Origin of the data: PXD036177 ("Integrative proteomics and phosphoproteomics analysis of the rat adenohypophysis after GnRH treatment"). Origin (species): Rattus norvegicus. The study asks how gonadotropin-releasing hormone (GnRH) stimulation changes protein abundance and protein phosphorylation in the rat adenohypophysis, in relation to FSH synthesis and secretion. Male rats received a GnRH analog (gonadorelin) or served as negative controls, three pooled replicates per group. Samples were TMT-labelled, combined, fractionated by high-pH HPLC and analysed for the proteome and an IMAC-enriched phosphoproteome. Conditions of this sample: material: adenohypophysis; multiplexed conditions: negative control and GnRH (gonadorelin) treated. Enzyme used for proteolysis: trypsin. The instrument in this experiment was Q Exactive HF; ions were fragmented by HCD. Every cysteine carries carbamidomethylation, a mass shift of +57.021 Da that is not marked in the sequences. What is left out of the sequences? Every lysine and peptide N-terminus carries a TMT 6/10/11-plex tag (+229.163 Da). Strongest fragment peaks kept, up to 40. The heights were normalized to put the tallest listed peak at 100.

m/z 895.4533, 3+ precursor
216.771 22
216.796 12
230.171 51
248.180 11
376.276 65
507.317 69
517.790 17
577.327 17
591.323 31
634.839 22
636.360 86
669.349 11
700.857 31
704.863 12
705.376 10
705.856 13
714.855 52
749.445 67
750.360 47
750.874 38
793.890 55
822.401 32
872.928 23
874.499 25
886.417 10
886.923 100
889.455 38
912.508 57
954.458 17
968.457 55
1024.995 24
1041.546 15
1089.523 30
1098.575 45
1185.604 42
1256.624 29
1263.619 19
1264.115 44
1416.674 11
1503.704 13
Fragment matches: 376.28 (y1), 507.32 (y2), 636.36 (y3), 749.45 (y4), 912.51 (y5), 1041.55 (y6), 1098.58 (y7), 1185.60 (y8), 1416.67 (y10), 1503.70 (y11), 517.79 (b5^2+), 591.32 (b6^2+), 634.84 (b7^2+), 714.86 (b8^2+), 793.89 (b10^2+), 822.40 (b11^2+), 886.92 (b12^2+), 968.46 (b13^2+), 1025.00 (b14^2+), 1089.52 (b15^2+), 705.86 (b8-18^2+), 889.46 (p-18^3+), 230.17 (intact tag)
Best match: GKECTFSCASGEYLEMK
Reliability: 99%
Mods: only the fixed ones
Elemental formula: C107[13C]12H189N24[15N]3O36S3
Monoisotopic mass: 2683.3264 Da
Explained intensity: 72%
Bonds covered: 12 of 16
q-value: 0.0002
Protein: Similar to RIKEN cDNA 9330182L06 (Predicted), isoform CRA_a (Elapor2, A6K224)
Location: 99-115
Species: Rattus norvegicus
Residues the ladder does not order: G1-T5